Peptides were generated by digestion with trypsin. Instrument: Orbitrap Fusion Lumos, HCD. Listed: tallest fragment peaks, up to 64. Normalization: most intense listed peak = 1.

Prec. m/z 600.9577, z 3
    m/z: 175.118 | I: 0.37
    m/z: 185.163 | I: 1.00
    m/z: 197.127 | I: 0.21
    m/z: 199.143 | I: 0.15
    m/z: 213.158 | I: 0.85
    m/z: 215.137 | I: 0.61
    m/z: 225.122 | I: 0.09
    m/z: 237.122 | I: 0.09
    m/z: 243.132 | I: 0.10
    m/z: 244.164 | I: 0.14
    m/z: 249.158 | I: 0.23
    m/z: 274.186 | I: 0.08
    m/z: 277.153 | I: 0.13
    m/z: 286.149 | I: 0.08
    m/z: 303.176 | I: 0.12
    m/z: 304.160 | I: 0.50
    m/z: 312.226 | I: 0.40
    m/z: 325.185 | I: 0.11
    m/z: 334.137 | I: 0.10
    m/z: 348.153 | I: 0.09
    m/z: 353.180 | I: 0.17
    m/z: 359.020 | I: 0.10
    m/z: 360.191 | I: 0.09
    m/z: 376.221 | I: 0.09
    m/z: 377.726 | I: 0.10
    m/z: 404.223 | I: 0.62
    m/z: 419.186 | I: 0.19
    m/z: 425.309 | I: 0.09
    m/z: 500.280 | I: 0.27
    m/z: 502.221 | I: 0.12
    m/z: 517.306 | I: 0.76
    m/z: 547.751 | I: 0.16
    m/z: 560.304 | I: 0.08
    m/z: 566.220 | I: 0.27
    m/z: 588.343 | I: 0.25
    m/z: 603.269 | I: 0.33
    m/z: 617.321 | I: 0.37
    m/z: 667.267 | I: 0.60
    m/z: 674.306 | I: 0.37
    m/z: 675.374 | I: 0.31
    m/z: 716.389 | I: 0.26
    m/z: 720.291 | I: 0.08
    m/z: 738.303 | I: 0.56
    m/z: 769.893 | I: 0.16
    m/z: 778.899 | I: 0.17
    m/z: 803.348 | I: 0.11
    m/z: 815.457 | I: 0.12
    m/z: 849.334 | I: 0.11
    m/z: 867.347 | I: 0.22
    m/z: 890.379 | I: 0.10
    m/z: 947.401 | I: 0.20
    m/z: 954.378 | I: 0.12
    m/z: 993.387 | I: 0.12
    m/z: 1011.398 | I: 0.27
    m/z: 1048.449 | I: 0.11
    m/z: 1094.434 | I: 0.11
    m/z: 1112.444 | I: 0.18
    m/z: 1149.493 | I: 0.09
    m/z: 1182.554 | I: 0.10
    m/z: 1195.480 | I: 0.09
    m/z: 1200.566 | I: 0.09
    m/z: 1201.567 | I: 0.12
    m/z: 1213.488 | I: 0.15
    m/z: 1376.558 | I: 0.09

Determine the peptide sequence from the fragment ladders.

The precursor's neutral mass is 1799.851 Da, given m/z 600.9577 and charge 3+.

From a start of water plus a proton (19.018), the y ions read from the C-terminal end:
y1 175.118: +156.100 = R
y2 304.160: +129.042 = E
y3 419.186: +115.026 = D
y4 566.220: +147.034 = M(+15.99)
y5 667.267: +101.047 = T
y6 738.303: +71.036 = A
y7 867.347: +129.044 = possibly E
y8 954.378: +87.031 = S
y9 1011.398: +57.020 = G
y10 1112.444: +101.046 = T
y11 1213.488: +101.044 = T
y12 1376.558: +163.070 = Y
Gap from the last y ion to MH+: 424.30 = a gap, not read here

b ladder from the N-terminus, baseline proton = 1.007:
b2 213.158: +212.151 = possibly L/I + V (order not shown)
b3 312.226: +99.068 = V
b4 425.309: +113.083 = L/I

What the steps support is <gap 212.151>VLYTTGS<gap 129.044>ATM[Oxidation]DER; they leave the rest open. L = Leu or Ile.

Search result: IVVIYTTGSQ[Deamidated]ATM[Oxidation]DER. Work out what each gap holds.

212.151 = IV (calculated 212.152)
129.044 = Q[Deamidated] (calculated 129.043)
Its calculated mass is 1799.861 Da, and the precursor gives 1799.851.

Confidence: confident, 99%
Explained peaks: 175.118 -> y1; 185.163 -> a2; 199.143 -> internal VV; 213.158 -> b2; 249.158 -> internal IY-CO; 277.153 -> internal IY; 286.149 -> y2-H2O; 304.160 -> y2; 312.226 -> b3; 334.137 -> y5^2; 376.221 -> internal VIY; 419.186 -> y3; 425.309 -> b4; 502.221 -> y4-CH4SO; 566.220 -> y4; 603.269 -> y5-CH4SO; 667.267 -> y5; 674.306 -> y6-CH4SO; 720.291 -> y6-H2O; 738.303 -> y6; 803.348 -> y7-CH4SO; 849.334 -> y7-H2O; 867.347 -> y7; 890.379 -> y8-CH4SO; 947.401 -> y9-CH4SO; 954.378 -> y8; 993.387 -> y9-H2O; 1011.398 -> y9; 1048.449 -> y10-CH4SO; 1094.434 -> y10-H2O; 1112.444 -> y10; 1149.493 -> y11-CH4SO; 1195.480 -> y11-H2O; 1213.488 -> y11; 1376.558 -> y12